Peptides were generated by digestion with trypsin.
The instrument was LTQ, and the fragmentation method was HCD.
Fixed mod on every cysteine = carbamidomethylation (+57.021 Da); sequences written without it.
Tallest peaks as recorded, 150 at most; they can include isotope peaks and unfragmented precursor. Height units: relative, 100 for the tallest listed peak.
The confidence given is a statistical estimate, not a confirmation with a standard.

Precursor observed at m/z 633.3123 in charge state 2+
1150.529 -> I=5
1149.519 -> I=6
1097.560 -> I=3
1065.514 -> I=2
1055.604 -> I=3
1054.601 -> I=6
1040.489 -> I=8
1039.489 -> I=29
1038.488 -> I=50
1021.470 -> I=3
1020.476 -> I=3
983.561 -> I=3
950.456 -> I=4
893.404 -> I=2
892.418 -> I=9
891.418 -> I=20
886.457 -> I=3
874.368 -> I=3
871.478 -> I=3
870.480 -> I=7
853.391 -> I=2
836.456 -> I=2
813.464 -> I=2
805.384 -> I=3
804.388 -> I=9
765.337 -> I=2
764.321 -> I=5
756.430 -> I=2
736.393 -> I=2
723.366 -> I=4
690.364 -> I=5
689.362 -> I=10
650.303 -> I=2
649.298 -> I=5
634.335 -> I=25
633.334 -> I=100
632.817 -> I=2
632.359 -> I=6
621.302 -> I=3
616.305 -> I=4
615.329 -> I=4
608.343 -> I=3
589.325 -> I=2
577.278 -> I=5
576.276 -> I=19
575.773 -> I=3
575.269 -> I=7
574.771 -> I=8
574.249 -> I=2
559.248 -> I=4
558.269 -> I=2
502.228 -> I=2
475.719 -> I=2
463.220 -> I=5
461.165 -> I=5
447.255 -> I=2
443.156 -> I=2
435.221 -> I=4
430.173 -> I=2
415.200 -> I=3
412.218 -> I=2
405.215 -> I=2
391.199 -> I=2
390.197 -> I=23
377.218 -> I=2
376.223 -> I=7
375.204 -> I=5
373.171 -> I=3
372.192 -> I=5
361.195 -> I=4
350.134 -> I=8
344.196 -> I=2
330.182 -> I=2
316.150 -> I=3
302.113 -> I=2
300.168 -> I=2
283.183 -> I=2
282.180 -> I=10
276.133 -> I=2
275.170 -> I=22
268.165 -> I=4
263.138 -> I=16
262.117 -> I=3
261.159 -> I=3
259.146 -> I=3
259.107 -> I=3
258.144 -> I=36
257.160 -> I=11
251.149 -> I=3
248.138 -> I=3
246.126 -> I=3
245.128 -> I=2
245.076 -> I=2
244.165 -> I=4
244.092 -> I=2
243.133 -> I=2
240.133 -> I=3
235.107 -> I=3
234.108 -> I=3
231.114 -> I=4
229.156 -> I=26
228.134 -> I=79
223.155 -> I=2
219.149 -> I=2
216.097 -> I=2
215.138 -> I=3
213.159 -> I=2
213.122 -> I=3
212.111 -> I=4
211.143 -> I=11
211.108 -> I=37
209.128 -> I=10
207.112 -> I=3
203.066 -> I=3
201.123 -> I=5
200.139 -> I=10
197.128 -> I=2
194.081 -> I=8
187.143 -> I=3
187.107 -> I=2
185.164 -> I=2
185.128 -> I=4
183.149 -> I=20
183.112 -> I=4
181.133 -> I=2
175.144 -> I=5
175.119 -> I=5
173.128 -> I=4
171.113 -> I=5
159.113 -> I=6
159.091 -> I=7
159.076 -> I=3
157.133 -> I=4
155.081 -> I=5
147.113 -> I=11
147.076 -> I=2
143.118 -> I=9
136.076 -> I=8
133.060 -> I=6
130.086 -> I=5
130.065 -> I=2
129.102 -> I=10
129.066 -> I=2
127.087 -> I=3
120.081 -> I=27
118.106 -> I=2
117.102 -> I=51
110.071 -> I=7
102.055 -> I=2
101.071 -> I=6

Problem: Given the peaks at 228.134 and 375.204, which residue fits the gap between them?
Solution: It works out to 147.070, which fits phenylalanine (F) (residue mass 147.068).

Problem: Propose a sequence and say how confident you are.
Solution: VQFSDLWDQK (confidence 99%)

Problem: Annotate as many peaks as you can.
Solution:
imm. Q: 101.071
imm. F: 120.081
y1-H2O: 129.102
y1-NH3: 130.086
y1: 147.113
imm. W: 159.091
a2: 200.139
int. SD: 203.066
int. FS-CO: 207.112
b2-NH3: 211.108
b2-NH3 13C: 212.111
int. DQ-CO: 216.097
b2: 228.134
int. FS: 235.107
int. DQ: 244.092
int. QF-CO: 248.138
y2-H2O: 257.160
y2-NH3: 258.144
y2-NH3 13C: 259.146
y2: 275.170
int. QF: 276.133
int. LW: 300.168
int. WD: 302.113
int. SDL: 316.150
int. FSD: 350.134
y3-NH3: 373.171
b3: 375.204
y3: 390.197
y3 13C: 391.199
int. DLW: 415.200
int. WDQ: 430.173
int. FSDL: 463.220
int. SDLW: 502.228
y4-H2O: 558.269
b5-H2O: 559.248
y9-H2O(2+): 574.771
y9-H2O(2+) 13C: 575.269
y9-H2O(2+) 13C2: 575.773
y4: 576.276
y4 13C: 577.278
y5: 689.362
y5 13C: 690.364
y6: 804.388
y6 13C: 805.384
y7: 891.418
y7 13C: 892.418
y8-H2O: 1020.476
y8: 1038.488
y8 13C: 1039.489
y8 13C2: 1040.489
y9-NH3: 1149.519
y9-NH3 13C: 1150.529

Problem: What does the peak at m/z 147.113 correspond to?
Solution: The peak at m/z 147.113 is y1: the last residue (K), charge 1+.

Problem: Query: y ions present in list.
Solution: y1, y2, y3, y4, y5, y6, y7 and y8.

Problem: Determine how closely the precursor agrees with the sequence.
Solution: By calculation the m/z is 633.3117, which means an error of +1.0 ppm.

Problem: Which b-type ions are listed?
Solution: b2 and b3.